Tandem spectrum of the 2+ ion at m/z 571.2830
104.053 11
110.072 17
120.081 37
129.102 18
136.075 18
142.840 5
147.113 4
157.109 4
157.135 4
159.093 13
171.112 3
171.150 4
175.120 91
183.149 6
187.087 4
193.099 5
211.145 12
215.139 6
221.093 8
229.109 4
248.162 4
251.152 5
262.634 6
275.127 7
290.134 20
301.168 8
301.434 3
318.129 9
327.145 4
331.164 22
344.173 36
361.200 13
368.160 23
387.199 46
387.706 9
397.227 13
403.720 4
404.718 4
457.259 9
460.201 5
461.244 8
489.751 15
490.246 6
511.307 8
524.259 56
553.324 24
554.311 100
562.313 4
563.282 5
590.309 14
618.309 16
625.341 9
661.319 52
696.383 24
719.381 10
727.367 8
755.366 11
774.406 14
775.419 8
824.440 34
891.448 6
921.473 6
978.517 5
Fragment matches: 110.072 (immonium H), 120.081 (immonium F), 136.075 (immonium Y), 157.109 (y1-18), 175.120 (y1), 193.099 (a2), 221.093 (b2), 251.152 (int. IH), 262.634 (y4(2+)), 275.127 (int. HH), 331.164 (y5(2+)), 368.160 (b3), 387.199 (y3), 387.706 (y6(2+)), 461.244 (y7(2+)), 489.751 (y8(2+)), 524.259 (y4), 590.309 (a5), 618.309 (b5), 661.319 (y5), 727.367 (a6), 755.366 (b6), 774.406 (y6), 921.473 (y7)
Candidate sequences:
#1 YGFIHHPDR, probability 0.99
Modifications: none
Elemental formula: C53H72N16O13
Monoisotopic mass: 1140.5465 Da
Mass error: +4.4 ppm
Measured neutral mass: 1140.551 Da
Peptide ends: one end was not made by the enzyme
Stretches of unproven order: P7-D8

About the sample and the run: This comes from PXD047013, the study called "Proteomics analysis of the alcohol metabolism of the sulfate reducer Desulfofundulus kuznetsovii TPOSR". Taxonomy: Desulfofundulus sp. TPOSR. Sample details: strain: TPOSR (DSM 110707); genome: GCF_011393055.1; material: cells; treatment: lactate (20 mM) as electron donor; time: mid-exponential phase. The digest was prepared with trypsin. Precursors were fragmented using HCD; instrument: Orbitrap Exploris 480.